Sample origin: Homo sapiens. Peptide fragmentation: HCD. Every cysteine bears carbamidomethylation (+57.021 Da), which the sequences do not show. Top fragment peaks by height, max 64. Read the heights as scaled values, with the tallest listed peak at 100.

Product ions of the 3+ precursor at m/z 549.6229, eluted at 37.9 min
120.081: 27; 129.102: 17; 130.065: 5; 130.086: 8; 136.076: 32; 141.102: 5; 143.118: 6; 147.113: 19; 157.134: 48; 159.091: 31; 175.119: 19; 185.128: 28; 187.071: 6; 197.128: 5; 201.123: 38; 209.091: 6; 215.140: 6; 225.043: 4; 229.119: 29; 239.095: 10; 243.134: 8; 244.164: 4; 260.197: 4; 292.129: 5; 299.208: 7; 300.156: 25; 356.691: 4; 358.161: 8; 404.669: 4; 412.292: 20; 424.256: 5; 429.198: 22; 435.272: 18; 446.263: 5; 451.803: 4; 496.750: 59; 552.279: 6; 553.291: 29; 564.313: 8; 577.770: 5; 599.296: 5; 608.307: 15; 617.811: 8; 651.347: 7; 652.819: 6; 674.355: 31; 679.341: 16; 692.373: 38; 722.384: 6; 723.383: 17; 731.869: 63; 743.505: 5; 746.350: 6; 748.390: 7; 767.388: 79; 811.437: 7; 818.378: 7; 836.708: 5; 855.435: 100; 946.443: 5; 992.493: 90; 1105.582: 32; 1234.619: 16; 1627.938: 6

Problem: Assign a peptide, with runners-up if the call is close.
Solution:
#1 IADLELHYQEFIR: secure, 99%

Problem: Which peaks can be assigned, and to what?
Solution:
y1	175.119
y3	435.272
y4	564.313
y5	692.373
y6	855.435
y7	992.493
y7^2	496.750
y8	1105.582
y8^2	553.291
y9	1234.619
y9^2	617.811
y10^2	674.355
y11^2	731.869
y12^2	767.388
b2	185.128
b3	300.156
a2	157.134
internal AD	187.071
internal DL-CO	201.123
internal LE-CO	215.140
internal DL	229.119
internal LE	243.134
internal YQ	292.129
internal DLE	358.161
internal ADLE	429.198
imm. F	120.081
imm. Y	136.076

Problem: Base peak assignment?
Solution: The ion observed at m/z 855.435 is y6. It represents the last 6 residues (YQEFIR), charge 1+.

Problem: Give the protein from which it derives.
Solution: Desmoplakin (DSP, P15924), residues 580 to 592.